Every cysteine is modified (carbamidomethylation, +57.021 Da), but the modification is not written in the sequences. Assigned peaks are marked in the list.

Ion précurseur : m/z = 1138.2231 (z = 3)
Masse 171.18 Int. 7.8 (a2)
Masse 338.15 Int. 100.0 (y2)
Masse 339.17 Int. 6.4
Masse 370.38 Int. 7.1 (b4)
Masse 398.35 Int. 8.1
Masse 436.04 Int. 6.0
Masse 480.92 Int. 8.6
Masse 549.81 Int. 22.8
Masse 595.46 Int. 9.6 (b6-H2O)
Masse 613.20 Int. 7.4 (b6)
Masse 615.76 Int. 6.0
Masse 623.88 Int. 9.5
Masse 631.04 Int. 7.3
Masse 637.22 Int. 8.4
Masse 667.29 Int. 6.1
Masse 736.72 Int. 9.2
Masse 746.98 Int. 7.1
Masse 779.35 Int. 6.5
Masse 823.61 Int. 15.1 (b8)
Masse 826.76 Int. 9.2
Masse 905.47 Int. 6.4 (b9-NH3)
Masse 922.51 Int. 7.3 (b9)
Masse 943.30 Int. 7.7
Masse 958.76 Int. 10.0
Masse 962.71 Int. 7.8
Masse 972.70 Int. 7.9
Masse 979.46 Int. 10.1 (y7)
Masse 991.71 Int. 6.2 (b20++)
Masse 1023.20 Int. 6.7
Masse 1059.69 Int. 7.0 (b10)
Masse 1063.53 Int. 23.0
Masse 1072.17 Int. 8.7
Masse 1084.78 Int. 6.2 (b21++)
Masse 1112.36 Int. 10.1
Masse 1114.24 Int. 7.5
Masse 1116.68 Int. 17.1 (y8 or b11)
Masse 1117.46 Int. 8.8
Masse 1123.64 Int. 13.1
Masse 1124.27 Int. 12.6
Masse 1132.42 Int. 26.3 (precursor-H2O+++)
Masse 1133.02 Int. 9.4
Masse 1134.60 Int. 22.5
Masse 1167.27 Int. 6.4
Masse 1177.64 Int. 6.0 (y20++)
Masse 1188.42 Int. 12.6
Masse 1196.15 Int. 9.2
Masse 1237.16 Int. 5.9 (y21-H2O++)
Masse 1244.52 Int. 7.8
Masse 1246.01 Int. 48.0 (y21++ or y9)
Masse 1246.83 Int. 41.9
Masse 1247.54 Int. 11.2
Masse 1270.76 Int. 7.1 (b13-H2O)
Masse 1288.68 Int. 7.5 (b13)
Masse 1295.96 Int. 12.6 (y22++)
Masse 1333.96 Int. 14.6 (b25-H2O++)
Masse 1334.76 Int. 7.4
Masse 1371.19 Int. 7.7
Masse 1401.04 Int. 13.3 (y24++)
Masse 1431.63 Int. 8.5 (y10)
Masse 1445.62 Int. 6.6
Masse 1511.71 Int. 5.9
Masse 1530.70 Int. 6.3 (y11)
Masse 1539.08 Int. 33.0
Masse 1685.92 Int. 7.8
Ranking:
1) TPNGENPLVHGATPILGVDVWEHSYYIDYR - high
Formula: C156H226N40O47
Precursor mass error: -1.4 ppm
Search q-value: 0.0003
Protein match: Superoxide dismutase (sodB, A0A1S1P2J3)
Observed mass: 3411.647 Da
Order taken from the database: T1-G4, E5-N6, P7-L8, G11-T13, P14-D19, E22-H23, S24-D28, Y29-R30

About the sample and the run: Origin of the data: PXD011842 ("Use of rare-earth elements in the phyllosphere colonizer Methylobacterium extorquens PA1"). Sample species: Methylorubrum extorquens PA1. Sample details: strain: PA1; material: bacterial cells. The enzyme used for digestion was trypsin. The peptide ions were fragmented by HCD; the mass spectrometer was Orbitrap Fusion. Fragment masses are of low resolution, good to about 0.5 m/z.